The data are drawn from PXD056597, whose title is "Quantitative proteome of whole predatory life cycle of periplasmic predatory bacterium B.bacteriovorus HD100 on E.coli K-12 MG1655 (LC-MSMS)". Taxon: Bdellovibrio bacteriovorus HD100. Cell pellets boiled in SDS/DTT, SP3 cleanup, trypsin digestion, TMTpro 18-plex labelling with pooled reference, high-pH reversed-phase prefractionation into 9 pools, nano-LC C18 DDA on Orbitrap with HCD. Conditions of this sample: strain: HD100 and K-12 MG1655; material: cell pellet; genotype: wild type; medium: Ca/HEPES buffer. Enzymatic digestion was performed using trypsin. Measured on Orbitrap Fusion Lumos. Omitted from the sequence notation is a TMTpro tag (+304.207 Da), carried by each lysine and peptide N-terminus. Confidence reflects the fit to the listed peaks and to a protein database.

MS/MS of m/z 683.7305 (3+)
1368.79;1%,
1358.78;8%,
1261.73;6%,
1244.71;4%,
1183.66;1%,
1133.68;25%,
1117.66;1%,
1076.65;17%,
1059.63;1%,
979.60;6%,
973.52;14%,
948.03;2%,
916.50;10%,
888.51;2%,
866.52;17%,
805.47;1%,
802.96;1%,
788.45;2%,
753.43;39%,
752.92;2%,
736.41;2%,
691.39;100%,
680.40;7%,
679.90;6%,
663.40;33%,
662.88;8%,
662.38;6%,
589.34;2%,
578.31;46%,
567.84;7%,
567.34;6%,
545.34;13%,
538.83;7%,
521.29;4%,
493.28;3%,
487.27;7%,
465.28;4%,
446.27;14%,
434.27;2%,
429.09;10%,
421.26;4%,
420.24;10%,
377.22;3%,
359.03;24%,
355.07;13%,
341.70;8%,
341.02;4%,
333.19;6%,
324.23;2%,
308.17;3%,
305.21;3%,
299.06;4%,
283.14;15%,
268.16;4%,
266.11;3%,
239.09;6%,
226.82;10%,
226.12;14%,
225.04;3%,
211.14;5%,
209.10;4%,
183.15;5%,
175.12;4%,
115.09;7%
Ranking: {"DTGLPQGPLIAHVIASR": "confident, 99%"}
Modifications: only the fixed ones
Chemical formula: C85[13C]7H154N24[15N]2O26
Monoisotopic mass: 2048.1703 Da
Error: -0.3 ppm
Matched intensity: 80%
Bonds covered: 15 of 16
Protein: Uncharacterized protein (Bd2680, Q6MJT8)
Protein's organism: Bdellovibrio bacteriovorus
Neutral mass: 2048.170 Da
Order not shown by the fragments: A15-S16
Peaks accounted for:
1368.79;1% ?,
1358.78;8% y13,
1261.73;6% y12,
1244.71;4% y12-NH3,
1183.66;1% b9,
1133.68;25% y11,
1117.66;1% ?,
1076.65;17% y10,
1059.63;1% y10-NH3,
979.60;6% y9,
973.52;14% b7,
948.03;2% ?,
916.50;10% b6,
888.51;2% a6,
866.52;17% y8,
805.47;1% ?,
802.96;1% ?,
788.45;2% b5,
753.43;39% y7,
752.92;2% b12++,
736.41;2% y7-NH3,
691.39;100% b4,
680.40;7% y13++ 13C,
679.90;6% y13++,
663.40;33% a4,
662.88;8% ?,
662.38;6% ?,
589.34;2% ?,
578.31;46% b3,
567.84;7% y11++ 13C,
567.34;6% y11++,
545.34;13% y5,
538.83;7% y10++,
521.29;4% b2,
493.28;3% int(PQGPL),
487.27;7% ?,
465.28;4% ?,
446.27;14% y4,
434.27;2% ?,
429.09;10% ?,
421.26;4% int(IAHV),
420.24;10% b1,
377.22;3% y7++,
359.03;24% ?,
355.07;13% ?,
341.70;8% y6++,
341.02;4% ?,
333.19;6% y3,
324.23;2% int(PLI),
308.17;3% int(AHV),
305.21;3% whole tag,
299.06;4% ?,
283.14;15% int(PQG),
268.16;4% int(GLP),
266.11;3% ?,
239.09;6% ?,
226.82;10% ?,
226.12;14% int(PQ),
225.04;3% ?,
211.14;5% int(LP),
209.10;4% int(AH),
183.15;5% int(LP-CO),
175.12;4% y1,
115.09;7% ?